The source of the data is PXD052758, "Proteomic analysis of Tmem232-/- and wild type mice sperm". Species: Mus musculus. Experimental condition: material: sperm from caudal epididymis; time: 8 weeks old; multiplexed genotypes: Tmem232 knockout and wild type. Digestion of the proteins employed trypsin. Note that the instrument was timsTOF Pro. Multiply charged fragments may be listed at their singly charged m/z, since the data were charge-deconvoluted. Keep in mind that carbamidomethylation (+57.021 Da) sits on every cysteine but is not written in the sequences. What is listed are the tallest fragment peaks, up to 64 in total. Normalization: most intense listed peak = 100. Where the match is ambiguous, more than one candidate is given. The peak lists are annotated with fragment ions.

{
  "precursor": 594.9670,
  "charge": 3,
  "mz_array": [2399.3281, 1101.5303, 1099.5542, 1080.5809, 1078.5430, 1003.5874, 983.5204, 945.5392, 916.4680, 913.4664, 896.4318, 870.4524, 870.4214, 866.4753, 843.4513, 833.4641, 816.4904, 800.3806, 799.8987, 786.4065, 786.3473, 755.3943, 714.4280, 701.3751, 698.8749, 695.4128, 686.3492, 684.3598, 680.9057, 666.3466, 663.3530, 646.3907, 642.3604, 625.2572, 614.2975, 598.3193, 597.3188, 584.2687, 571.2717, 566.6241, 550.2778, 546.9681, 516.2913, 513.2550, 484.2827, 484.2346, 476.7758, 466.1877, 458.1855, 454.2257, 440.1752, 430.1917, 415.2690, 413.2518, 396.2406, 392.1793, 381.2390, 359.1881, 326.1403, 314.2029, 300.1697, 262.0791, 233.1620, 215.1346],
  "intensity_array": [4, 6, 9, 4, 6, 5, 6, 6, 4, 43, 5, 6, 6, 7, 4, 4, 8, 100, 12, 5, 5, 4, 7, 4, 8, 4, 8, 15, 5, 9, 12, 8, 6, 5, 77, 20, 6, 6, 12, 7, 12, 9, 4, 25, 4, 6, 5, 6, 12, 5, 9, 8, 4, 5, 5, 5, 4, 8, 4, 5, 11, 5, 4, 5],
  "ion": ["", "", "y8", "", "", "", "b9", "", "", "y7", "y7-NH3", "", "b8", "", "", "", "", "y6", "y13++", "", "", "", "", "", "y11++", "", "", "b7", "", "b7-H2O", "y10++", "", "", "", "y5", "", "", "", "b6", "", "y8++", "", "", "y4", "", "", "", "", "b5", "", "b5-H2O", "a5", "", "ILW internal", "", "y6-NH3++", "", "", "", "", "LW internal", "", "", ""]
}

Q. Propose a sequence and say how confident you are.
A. SPSN[Deamidated]AILWLWTSHNR
Conf.: 0.95
Also possible: none

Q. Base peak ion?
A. m/z: 800.3806 | Ion: y6 | Description: the last 6 residues (WTSHNR), charge 1+

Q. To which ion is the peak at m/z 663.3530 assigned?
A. The m/z 663.3530 peak is y10++, meaning the last 10 residues (ILWLWTSHNR), charge 2+.

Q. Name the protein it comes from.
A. Sulfhydryl oxidase 1 (Qsox1, Q8BND5), residues 472 to 486.